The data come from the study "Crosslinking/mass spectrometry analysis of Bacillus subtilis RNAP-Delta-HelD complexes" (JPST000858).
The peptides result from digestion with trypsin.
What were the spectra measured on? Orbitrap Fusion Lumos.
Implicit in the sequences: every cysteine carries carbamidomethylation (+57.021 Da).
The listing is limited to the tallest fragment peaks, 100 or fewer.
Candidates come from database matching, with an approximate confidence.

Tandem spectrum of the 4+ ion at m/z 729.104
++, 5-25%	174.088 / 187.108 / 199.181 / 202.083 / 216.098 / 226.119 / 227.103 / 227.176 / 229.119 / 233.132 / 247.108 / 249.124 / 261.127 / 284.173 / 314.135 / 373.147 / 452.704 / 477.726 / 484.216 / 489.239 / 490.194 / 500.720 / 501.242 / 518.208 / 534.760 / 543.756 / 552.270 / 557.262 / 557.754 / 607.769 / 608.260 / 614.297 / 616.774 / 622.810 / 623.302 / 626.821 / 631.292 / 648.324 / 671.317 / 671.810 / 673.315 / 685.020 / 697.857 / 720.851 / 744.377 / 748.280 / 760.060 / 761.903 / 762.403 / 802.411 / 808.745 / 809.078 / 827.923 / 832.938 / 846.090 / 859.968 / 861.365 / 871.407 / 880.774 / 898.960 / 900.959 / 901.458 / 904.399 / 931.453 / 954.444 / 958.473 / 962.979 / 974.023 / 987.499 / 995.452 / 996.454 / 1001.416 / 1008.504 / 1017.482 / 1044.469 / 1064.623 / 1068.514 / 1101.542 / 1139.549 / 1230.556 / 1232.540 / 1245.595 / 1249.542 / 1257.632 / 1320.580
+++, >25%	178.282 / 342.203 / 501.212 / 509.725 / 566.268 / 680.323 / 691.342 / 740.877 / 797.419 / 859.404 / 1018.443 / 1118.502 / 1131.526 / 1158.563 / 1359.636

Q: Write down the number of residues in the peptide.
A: Peptide length = 24 residues.

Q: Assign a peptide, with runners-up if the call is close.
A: [Gln->pyro-Glu]-QYSQEELKEMALVEIAHELFEEHK, 99%

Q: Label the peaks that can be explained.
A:
y2 284.173
y6 802.411
y7 931.453
y8 1068.514
y8^2 534.760
y9 1139.549
y10^2 626.821
y11^2 691.342
y12^2 740.877
y13^2 797.419
y14^2 832.938
y16^2 962.979
y17^3 685.020
y20^3 808.745
b4 490.194
b6 748.280
b7 861.365
b9 1118.502
b10 1249.542
b11 1320.580
y5-H2O 671.317
a2 247.108
y20^3 isotope 809.078

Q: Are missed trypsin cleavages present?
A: 1 altogether: after K8.